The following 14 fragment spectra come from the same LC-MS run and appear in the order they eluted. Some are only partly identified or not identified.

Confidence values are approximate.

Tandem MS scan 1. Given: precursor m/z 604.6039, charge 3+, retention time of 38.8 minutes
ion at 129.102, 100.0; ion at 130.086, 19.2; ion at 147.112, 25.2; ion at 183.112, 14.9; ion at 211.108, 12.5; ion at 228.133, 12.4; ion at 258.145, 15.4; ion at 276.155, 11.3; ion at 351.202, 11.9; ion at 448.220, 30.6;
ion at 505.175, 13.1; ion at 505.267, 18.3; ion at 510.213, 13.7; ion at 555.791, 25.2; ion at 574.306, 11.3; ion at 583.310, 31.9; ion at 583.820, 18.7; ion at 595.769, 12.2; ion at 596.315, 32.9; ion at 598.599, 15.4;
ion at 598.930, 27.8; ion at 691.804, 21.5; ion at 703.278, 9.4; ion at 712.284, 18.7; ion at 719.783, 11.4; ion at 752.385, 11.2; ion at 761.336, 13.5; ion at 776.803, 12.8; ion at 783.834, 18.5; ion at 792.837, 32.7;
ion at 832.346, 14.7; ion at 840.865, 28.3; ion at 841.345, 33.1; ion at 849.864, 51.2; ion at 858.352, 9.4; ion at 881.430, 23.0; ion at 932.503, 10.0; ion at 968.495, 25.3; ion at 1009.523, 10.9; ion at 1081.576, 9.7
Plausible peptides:
#1 INSDGEPEEGAASKIEK, carrying a calcium ion in place of two protons (+37.947 Da) at an undetermined site - 40%
#2 something else - 60%
Fragment ions:
  129.10 y1-H2O
  849.86 y16 2+
  841.35 y16-NH3 2+
  792.84 y15 2+
  598.93 parent-NH3 3+
  147.11 y1
  691.80 y13 2+
  130.09 y1-NH3
  712.28 b14 2+
  783.83 y15-H2O 2+
  258.15 y2-H2O
  598.60 parent-H2O 3+
  211.11 b2-NH3
  228.13 b2
  276.16 y2
  932.50 y9
  703.28 b14-H2O 2+

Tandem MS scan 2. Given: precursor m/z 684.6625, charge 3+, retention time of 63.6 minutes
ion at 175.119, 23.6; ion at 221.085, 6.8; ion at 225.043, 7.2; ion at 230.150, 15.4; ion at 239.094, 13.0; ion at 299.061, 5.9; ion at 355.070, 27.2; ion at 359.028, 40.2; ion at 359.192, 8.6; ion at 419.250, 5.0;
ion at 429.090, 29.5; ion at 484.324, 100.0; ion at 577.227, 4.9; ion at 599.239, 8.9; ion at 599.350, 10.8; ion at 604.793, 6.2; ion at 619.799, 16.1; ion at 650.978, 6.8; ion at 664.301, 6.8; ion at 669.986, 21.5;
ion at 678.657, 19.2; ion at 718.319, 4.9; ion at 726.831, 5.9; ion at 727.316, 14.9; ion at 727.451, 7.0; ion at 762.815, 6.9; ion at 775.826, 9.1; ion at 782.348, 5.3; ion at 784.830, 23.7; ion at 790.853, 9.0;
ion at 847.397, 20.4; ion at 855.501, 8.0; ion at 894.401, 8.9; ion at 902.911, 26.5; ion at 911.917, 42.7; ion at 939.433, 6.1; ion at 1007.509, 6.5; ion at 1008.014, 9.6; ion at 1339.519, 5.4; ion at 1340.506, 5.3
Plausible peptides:
#1 TKEIENEWEQKDPLVR with a calcium ion in place of two protons (+37.947 Da) (unlocalised) - 90%
Source protein: Pyruvate dehydrogenase E1 component subunit alpha (BATR1942_05060, A0ABN3Z841) | Location: 286-301
Fragment ions:
  484.32 y4
  911.92 y14 2+
  902.91 y14-H2O 2+
  784.83 b12 2+
  175.12 y1
  847.40 y13 2+
  678.66 parent-H2O 3+
  230.15 b2
  727.32 b11 2+
  599.35 y5
  775.83 b12-H2O 2+
  790.85 y12 2+
  599.24 b9 2+
  359.19 b3
  855.50 y7
  727.45 y6
  650.98 y15 3+
  604.79 y9 2+
  939.43 b15 2+
  782.35 y12-NH3 2+
  419.25 y7-H2O 2+

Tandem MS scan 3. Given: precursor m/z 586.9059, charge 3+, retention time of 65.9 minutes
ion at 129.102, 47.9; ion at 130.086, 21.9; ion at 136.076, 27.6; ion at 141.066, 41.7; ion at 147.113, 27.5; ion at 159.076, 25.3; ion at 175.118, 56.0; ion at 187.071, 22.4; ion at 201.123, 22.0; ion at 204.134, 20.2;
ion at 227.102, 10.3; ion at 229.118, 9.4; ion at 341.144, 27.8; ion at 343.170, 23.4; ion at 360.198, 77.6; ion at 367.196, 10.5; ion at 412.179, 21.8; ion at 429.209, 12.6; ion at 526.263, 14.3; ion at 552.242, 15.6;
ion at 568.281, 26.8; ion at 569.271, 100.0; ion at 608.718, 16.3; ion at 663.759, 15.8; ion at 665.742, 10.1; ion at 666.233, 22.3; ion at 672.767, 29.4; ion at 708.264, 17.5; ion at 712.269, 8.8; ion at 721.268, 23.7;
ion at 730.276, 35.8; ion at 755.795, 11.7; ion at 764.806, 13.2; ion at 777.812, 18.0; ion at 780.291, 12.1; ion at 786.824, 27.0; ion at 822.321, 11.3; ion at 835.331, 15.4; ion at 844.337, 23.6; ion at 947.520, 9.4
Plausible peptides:
#1 ADIDYATSEADTTYGK with a calcium ion in place of two protons (+37.947 Da) (unlocalised) - 40%
#2 something else - 60%
Fragment ions:
  129.10 y1-H2O
  730.28 y13 2+
  672.77 y12 2+
  136.08 imm(Y)
  147.11 y1
  786.82 y14 2+
  159.08 a2
  721.27 y13-H2O 2+
  844.34 y15 2+
  187.07 b2
  130.09 y1-NH3
  204.13 y2
  777.81 y14-H2O 2+
  663.76 y12-H2O 2+
  835.33 y15-H2O 2+
  367.20 y3

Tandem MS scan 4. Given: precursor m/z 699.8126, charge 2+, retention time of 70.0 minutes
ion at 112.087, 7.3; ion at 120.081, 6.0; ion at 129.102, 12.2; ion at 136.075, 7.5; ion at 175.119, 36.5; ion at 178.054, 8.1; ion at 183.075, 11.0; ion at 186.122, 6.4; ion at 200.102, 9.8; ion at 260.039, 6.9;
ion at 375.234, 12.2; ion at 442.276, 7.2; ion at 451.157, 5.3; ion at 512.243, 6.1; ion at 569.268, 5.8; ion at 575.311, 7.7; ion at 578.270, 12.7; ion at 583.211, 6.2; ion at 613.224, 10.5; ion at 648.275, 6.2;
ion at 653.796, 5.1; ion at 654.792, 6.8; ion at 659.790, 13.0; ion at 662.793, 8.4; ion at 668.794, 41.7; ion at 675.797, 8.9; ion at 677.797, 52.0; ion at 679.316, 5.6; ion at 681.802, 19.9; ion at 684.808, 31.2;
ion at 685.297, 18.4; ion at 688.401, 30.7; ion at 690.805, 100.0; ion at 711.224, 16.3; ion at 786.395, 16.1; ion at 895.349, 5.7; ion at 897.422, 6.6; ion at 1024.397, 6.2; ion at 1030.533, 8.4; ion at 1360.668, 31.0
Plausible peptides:
#1 GGEGGSIDLAETVR with a calcium ion in place of two protons (+37.947 Da); the site is not settled - 40%
#2 something else - 60%
Fragment ions:
  690.81 parent-H2O 2+
  175.12 y1
  688.40 y6
  711.22 b8
  786.40 y7-NH3
  375.23 y3
  662.79 y13-NH3 2+
  575.31 y5
  112.09 imm(R-NH3)
  1024.40 b11
  895.35 b10

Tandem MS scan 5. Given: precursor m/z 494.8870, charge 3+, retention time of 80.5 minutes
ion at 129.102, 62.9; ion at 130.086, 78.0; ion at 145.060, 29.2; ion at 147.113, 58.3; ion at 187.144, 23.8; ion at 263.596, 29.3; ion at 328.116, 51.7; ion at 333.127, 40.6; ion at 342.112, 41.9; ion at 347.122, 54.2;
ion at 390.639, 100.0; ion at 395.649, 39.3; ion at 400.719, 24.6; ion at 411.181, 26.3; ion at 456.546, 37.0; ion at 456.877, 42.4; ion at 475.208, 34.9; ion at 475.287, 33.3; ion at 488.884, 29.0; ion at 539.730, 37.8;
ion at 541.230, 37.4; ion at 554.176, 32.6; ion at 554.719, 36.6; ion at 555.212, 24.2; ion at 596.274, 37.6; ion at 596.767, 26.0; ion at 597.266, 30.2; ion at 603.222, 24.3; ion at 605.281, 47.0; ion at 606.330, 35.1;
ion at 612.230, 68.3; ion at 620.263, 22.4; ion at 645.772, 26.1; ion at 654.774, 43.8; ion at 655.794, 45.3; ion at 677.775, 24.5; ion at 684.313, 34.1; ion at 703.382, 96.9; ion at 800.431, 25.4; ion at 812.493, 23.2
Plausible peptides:
#1 DGTLEEPPMTNLK with a calcium ion in place of two protons (+37.947 Da) (unlocalised) - 90%
Source protein: Spore peptidoglycan hydrolase (BATR1942_18690, A0ABN3ZFU9) | Location: 139-151
Fragment ions:
  703.38 y6
  130.09 y1-NH3
  129.10 y1-H2O
  147.11 y1
  605.28 y10 2+
  655.79 y11 2+
  456.88 y12 3+ iso1
  539.73 y9-H2O 2+
  596.27 y10-H2O 2+
  456.55 y12 3+
  606.33 y5
  684.31 y12 2+
  475.29 y4
  554.18 b5
  597.27 y10-NH3 2+ iso1
  145.06 a2
  488.88 parent-H2O 3+
  596.77 y10-NH3 2+
  800.43 y7
  400.72 y7 2+

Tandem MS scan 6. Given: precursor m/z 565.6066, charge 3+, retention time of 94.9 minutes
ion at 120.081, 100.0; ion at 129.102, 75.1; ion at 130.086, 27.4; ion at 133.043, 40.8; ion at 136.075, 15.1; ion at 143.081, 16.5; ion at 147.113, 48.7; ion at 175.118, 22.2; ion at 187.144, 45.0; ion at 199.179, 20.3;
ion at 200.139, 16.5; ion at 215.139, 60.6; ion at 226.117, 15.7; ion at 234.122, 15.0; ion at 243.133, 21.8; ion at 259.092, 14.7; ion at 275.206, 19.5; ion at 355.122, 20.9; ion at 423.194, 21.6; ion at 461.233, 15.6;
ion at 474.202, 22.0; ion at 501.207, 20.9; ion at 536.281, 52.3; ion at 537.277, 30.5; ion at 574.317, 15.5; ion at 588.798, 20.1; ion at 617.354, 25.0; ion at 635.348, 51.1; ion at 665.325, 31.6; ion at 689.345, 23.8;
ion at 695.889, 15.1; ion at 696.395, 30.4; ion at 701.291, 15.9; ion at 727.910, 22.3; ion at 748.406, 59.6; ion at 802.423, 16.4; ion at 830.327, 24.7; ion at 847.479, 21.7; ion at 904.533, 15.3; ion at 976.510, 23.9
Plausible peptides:
#1 QENFAEEVMN[+0.9840]QVKK - 75%
#2 QENFAEEVMNQ[+0.9840]VKK - 20%
Positional isomers that this scan does not fully resolve.
Source protein: Elongation factor Ts (tsf, A0ABM5LWE4) | Location: 280-293
Fragment ions (first sequence):
  120.08 imm(F)
  129.10 y1-H2O
  748.41 y6
  147.11 y1
  130.09 y1-NH3
  617.35 y5
  830.33 b7-H2O
  976.51 y8
  474.20 int(VMN[+0.9840]Q)
  847.48 y7
  355.12 b3-NH3
  501.21 b4-H2O
  588.80 y10 2+
  275.21 y2
  701.29 b6-H2O

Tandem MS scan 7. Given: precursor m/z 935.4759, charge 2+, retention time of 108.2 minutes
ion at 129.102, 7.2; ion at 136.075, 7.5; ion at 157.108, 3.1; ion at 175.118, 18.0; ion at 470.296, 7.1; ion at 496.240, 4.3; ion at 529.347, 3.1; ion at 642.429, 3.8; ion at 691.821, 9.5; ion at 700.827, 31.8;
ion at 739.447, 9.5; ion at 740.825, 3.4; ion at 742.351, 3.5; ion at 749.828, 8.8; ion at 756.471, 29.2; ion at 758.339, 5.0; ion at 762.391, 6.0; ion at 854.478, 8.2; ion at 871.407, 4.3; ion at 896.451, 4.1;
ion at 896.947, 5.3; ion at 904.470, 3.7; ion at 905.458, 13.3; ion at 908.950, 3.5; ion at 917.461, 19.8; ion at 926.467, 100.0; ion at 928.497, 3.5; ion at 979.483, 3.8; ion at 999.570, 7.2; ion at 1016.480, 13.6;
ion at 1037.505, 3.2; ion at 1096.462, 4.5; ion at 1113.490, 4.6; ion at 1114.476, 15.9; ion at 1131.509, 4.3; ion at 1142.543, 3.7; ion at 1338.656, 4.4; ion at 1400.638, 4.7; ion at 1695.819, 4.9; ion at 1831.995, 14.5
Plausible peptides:
#1 KLLDYAEAGDNIGALLR with a potassium ion in place of a proton (+37.956 Da) (unlocalised) - 90%
Source protein: Elongation factor Tu (tuf, A0ABN3ZL50) | Location: 266-282
Fragment ions:
  926.47 parent-H2O 2+
  700.83 y13 2+
  756.47 y7
  175.12 y1
  1114.48 b10
  691.82 y13-H2O 2+
  739.45 y7-NH3
  749.83 y14-NH3 2+
  136.08 imm(Y)
  470.30 b4
  758.34 y14 2+
  1695.82 b16
  1400.64 y13
  1096.46 b10-H2O
  871.41 y16 2+
  642.43 y6
  904.47 b8
  1037.51 y10
  157.11 y1-H2O
  529.35 y5

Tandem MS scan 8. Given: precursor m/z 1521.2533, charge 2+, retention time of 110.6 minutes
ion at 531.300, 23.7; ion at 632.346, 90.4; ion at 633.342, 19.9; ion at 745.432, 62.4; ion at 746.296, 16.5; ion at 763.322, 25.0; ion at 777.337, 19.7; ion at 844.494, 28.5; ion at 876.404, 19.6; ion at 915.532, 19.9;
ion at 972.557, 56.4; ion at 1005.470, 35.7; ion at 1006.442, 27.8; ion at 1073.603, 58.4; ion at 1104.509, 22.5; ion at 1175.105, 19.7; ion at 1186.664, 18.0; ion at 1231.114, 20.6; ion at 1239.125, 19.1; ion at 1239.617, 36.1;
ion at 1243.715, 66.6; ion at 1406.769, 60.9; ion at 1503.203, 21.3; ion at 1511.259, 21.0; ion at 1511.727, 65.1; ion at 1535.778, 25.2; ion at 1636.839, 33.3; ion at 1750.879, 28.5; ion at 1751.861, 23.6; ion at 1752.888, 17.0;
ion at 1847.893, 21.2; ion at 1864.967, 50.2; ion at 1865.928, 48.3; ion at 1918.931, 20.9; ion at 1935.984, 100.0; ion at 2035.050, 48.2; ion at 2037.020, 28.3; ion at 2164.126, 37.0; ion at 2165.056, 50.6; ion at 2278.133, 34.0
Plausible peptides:
#1 VSNFDEALEVANNTEYGLTGAVITNNRK at M+2 - 90%
Backbone bonds with an ion: 17 of 27 | Source protein: 1-pyrroline-5-carboxylate dehydrogenase (rocA, A0ABM5M4L2) | Location: 427-454
Fragment ions:
  1935.98 y18
  632.35 y5
  1243.72 y12
  1511.73 parent-NH3 2+
  745.43 y6
  1406.77 y13
  1073.60 y10
  972.56 y9
  1864.97 y17
  2035.05 y19
  2164.13 y20
  1239.62 y23 2+ iso1
  1005.47 b9
  1636.84 y15
  844.49 y7
  1750.88 y16
  763.32 b7
  531.30 y4
  1104.51 b10
  1847.89 y17-NH3
  1511.26 parent-H2O 2+
  1918.93 y18-NH3
  915.53 y8
  876.40 b8
  1239.13 y23 2+
  746.30 b7-NH3

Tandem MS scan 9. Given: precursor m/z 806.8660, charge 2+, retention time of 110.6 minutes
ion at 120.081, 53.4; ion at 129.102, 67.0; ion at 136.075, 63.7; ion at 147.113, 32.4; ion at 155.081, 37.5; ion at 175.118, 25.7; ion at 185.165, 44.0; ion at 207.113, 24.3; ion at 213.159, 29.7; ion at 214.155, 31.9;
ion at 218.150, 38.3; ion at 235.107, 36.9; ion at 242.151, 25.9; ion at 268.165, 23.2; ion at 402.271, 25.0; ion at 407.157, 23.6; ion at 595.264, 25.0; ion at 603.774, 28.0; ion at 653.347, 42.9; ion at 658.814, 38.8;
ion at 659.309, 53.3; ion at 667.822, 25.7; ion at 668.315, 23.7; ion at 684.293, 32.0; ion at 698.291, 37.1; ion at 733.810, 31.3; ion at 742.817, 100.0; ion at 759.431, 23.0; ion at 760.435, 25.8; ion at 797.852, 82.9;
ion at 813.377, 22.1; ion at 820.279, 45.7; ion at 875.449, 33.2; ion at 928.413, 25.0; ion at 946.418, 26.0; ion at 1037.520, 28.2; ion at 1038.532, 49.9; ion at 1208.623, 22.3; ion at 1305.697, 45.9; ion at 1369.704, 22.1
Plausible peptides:
#1 YDQFIDEYVALAK with a calcium ion in place of two protons (+37.947 Da) (unlocalised) - 90%
Source protein: Malate dehydrogenase (BATR1942_12745, A0ABM5M063) | Location: 226-238
Fragment ions:
  797.85 parent-H2O 2+
  129.10 y1-H2O
  136.08 imm(Y)
  120.08 imm(F)
  659.31 y11-NH3 2+
  820.28 b6
  658.81 y11-H2O 2+
  218.15 y2
  147.11 y1
  946.42 y8
  667.82 y11 2+
  402.27 y4
  928.41 y8-H2O
  407.16 b3

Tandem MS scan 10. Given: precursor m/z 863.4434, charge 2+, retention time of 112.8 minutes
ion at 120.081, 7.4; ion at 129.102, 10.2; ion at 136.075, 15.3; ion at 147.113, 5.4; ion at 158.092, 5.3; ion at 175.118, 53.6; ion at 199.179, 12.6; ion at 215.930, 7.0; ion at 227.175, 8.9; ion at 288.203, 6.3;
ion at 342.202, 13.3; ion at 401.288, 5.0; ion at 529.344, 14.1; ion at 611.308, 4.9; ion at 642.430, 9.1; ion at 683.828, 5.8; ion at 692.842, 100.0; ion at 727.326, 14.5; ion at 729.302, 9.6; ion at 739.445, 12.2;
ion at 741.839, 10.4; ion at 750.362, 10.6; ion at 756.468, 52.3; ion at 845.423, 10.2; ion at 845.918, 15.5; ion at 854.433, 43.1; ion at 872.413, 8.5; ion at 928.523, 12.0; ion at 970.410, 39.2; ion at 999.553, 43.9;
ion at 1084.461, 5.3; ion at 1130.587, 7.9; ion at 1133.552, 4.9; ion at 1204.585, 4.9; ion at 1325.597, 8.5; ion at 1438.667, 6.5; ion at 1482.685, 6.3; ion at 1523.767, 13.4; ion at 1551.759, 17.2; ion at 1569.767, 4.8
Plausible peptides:
#1 LLDYAEAGDNIGALLR with a sodium ion in place of a proton (+21.982 Da) (unlocalised) - 90%
Source protein: Elongation factor Tu (tuf, A0ABN3ZL50) | Location: 267-282
Fragment ions:
  692.84 y13 2+
  175.12 y1
  756.47 y7
  999.55 y10
  854.43 parent-H2O 2+
  970.41 b9
  1551.76 b15
  136.08 imm(Y)
  727.33 b6
  529.34 y5
  1523.77 a15
  342.20 b3
  199.18 a2
  739.45 y7-NH3
  928.52 y9
  750.36 y14 2+
  741.84 y14-NH3 2+
  642.43 y6
  227.18 b2
  1325.60 b13
  1438.67 b14
  1482.69 y14-NH3
  288.20 y2
  683.83 y13-H2O 2+
  1084.46 b10
  158.09 y1-NH3
  401.29 y3
  1133.55 y11-NH3
  1204.59 y12-NH3
  611.31 y12 2+

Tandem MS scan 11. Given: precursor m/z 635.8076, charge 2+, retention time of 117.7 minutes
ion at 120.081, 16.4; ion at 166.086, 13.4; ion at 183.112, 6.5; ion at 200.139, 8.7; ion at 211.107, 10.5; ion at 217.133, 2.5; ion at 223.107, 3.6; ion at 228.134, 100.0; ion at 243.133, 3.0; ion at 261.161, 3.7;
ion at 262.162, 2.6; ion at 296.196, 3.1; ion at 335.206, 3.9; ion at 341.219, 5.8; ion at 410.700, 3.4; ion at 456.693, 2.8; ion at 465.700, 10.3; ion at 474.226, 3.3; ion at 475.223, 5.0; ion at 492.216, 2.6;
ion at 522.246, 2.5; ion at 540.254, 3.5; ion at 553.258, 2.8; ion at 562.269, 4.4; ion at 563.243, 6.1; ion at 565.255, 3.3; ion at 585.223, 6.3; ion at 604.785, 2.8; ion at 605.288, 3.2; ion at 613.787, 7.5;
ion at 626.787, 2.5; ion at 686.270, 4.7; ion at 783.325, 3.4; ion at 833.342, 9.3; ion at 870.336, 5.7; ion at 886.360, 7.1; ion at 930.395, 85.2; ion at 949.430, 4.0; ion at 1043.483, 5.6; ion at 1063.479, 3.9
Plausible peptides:
#1 LNIPFTPGEGGF + a sodium ion in place of a proton (+21.982 Da) (site open) - 90%
Source protein: Spore coat protein (Inner coat) (BATR1942_17800, A0ABM5M2W8) | Location: 111-122
Fragment ions:
  228.13 b2
  930.40 y9
  120.08 imm(F)
  166.09 y1
  211.11 b2-NH3
  833.34 y8
  200.14 a2
  585.22 y6
  341.22 b3
  1043.48 y10
  686.27 y7
  223.11 y2

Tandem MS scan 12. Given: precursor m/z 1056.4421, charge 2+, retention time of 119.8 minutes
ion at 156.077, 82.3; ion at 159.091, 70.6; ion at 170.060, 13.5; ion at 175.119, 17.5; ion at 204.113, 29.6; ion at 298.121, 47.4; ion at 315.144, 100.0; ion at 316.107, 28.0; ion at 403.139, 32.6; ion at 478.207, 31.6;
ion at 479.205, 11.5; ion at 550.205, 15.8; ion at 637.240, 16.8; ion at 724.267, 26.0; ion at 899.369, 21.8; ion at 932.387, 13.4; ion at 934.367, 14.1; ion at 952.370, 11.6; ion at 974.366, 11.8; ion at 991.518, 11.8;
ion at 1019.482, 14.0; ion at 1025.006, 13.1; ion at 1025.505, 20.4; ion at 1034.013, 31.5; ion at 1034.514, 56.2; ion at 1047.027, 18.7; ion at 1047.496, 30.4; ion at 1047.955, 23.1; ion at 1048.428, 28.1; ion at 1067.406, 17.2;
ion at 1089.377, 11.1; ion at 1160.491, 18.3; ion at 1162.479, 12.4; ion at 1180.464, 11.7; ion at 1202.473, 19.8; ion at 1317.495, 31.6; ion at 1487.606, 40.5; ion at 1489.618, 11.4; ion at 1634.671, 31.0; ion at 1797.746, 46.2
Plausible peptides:
#1 WQYFGIDLDEVSSFSC[+57.0215]H and a sodium ion in place of a proton (+21.982 Da), position not fixed by the fragments - 90%
Source protein: Transporter (BATR1942_10315, A0ABM5LYM9) | Location: 109-125
Fragment ions:
  315.14 b2
  156.08 y1
  159.09 imm(W)
  298.12 b2-NH3
  1797.75 y15
  1487.61 y13
  403.14 y3
  1317.50 y11
  478.21 b3
  1634.67 y14
  316.11 y2
  724.27 y6
  899.37 y15 2+
  1160.49 b9
  1067.41 y9
  637.24 y5
  550.21 y4
  934.37 y8-H2O
  932.39 b7
  1162.48 y10-H2O
  952.37 y8

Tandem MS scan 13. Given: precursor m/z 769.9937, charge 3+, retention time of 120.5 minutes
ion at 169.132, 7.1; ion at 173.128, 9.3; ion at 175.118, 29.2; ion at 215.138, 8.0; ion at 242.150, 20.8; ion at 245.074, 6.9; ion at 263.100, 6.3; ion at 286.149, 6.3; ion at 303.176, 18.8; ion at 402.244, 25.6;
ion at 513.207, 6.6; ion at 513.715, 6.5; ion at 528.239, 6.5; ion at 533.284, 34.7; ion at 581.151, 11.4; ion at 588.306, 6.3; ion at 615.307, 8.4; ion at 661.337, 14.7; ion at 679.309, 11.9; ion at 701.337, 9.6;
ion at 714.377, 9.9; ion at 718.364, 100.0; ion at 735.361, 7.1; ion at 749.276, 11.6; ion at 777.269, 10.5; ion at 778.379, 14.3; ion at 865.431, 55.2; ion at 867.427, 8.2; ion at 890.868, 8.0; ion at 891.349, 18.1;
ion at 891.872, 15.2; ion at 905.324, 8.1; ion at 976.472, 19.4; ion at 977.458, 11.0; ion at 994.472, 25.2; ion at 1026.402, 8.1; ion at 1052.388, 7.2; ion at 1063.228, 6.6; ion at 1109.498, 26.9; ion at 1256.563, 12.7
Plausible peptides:
#1 IQNGDPVAGFFDEFGQMVQR with an iron(III) ion in place of three protons (+52.911 Da) (unlocalised) - 90%
Source protein: Lipoprotein (BATR1942_02175, A0ABN3Z653) | Location: 169-188
Fragment ions:
  718.36 y6
  865.43 y7
  533.28 y4
  175.12 y1
  1109.50 y9
  402.24 y3
  994.47 y8
  242.15 b2
  976.47 y8-H2O
  303.18 y2
  661.34 y5
  1256.56 y10
  749.28 a7
  581.15 b5
  777.27 b7
  701.34 y6-NH3
  905.32 b9
  1052.39 b10
  245.07 int(DE)
  263.10 int(FD)
  286.15 y2-NH3

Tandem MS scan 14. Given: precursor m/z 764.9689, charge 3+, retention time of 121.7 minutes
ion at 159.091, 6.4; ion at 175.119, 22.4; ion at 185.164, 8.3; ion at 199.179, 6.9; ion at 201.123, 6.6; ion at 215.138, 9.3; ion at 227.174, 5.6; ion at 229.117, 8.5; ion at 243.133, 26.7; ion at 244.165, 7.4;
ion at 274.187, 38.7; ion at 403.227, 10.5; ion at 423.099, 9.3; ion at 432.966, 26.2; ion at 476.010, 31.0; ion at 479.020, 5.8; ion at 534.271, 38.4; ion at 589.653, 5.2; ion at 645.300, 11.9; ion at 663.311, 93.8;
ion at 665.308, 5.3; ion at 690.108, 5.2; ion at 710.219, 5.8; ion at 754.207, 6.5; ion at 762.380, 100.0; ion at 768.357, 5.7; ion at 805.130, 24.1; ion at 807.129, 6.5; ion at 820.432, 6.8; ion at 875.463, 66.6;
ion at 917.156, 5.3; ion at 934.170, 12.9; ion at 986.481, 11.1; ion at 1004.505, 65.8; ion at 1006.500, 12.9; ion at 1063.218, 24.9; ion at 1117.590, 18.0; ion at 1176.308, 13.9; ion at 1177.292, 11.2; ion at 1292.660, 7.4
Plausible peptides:
#1 C[+57.0215]DM[+15.9949]VDDEELLELVEMEVR + an iron(III) ion in place of three protons (+52.911 Da) (site open) - 90%
Source protein: Elongation factor Tu (tuf, A0ABN3ZL50) | Location: 139-156
Fragment ions:
  762.38 y6
  663.31 y5
  875.46 y7
  1004.51 y8
  274.19 y2
  534.27 y4
  243.13 int(EL)
  1063.22 b8
  805.13 b6
  175.12 y1
  1117.59 y9
  1176.31 b9
  934.17 b7
  645.30 y5-H2O
  403.23 y3
  423.10 b3
  215.14 int(EL-CO)
  229.12 int(VE)
  199.18 int(LL-CO)
  201.12 int(VE-CO)
  227.17 int(LL)
  690.11 b5

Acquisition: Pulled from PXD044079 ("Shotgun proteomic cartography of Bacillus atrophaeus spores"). The sample comes from Bacillus atrophaeus ATCC 9372. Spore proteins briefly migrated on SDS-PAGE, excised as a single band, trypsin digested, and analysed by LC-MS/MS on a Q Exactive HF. Sample details: strain: ATCC 9372; material: spores; extract: SDS-PAGE single band, trypsin digest. Protease used: trypsin. Acquisition instrument: Q Exactive HF.